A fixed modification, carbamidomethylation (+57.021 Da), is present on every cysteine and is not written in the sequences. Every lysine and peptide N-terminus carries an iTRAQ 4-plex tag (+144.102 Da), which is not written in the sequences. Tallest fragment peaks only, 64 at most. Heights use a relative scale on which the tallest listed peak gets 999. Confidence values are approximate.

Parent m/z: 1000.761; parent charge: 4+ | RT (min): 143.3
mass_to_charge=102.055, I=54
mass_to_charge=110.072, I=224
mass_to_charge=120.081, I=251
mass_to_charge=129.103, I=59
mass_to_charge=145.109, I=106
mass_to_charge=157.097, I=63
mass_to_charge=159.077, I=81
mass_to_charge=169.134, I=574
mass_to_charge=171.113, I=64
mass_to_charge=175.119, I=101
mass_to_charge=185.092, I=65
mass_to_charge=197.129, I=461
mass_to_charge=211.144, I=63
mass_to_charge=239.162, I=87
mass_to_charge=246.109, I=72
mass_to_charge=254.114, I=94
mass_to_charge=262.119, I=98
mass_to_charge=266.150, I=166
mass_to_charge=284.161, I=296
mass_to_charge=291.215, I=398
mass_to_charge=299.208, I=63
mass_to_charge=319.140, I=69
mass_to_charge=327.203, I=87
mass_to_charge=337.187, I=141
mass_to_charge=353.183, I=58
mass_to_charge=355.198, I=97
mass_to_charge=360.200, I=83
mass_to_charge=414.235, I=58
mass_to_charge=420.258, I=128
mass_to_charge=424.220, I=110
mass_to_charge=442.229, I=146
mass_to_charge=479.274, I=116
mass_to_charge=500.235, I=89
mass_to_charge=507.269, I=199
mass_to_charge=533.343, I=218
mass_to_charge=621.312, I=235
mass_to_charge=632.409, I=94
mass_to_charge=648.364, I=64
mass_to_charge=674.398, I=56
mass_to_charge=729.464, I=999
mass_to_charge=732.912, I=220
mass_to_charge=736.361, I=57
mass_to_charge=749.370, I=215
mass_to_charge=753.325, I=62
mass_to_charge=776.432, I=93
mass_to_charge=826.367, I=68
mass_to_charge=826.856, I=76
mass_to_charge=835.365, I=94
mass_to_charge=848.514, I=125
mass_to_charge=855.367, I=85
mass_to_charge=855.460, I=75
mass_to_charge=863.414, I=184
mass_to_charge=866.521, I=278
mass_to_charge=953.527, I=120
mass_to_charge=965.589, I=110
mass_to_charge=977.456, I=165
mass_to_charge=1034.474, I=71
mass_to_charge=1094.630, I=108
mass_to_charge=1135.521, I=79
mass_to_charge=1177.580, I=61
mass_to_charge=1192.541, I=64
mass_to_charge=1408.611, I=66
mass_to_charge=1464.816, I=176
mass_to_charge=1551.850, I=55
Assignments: y5 at 729.464, internal VP-CO at 169.134, internal VP at 197.129, y1 at 291.215, internal PVS at 284.161, y6 at 866.521, imm. F at 120.081, b5 at 621.312, imm. H at 110.072, y12++ at 732.912, y3 at 533.343, b6 at 749.370, b4 at 507.269, b7 at 863.414, y12 at 1464.816, internal PVS-H2O at 266.150, b8 at 977.456, internal PVSAS at 442.229, y2 at 420.258, y6-H2O at 848.514, y17++ at 953.527, a4 at 479.274, y7 at 965.589, y8 at 1094.630, cleaved tag at 145.109, internal FN at 262.119, internal PVSA at 355.198, y4 at 632.409, y13++ at 776.432, internal PSSVE at 500.235, internal GLGV at 327.203, b3 at 360.200, internal TG at 159.077, b10 at 1135.521, y15++ at 855.460, internal TGS at 246.109, b9 at 1034.474, internal GFN at 319.140, b13 at 1408.611, internal SP at 185.092, internal GL at 171.113, b11 at 1192.541, internal GV at 157.097, internal GV-CO at 129.103, y13 at 1551.850, imm. E at 102.055
Top hit: GTGFNQNNGTGSENFGLGVVPVSASPSSVEVHPVLEK, near certain
Molecular formula: C169[13C]6H275N47[15N]2O58 | Share of listed intensity explained: 85% | Cleavages seen: 22 of 36 | From protein: YTH domain-containing family protein 3 (Ythdf3, Q8BYK6) | Protein's organism: Mus musculus | Order not fixed by the main ion series: G1-G3, S12-E13, N14-V20, P21-V22, S23-A24, P26-V29

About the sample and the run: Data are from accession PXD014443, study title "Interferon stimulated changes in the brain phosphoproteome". Taxonomy: Mus musculus. Recorded for this sample: material: primary astrocytes; extract: singly phosphorylated peptides; fraction: 2. The proteins had been digested by trypsin. Instrument of acquisition: Q Exactive.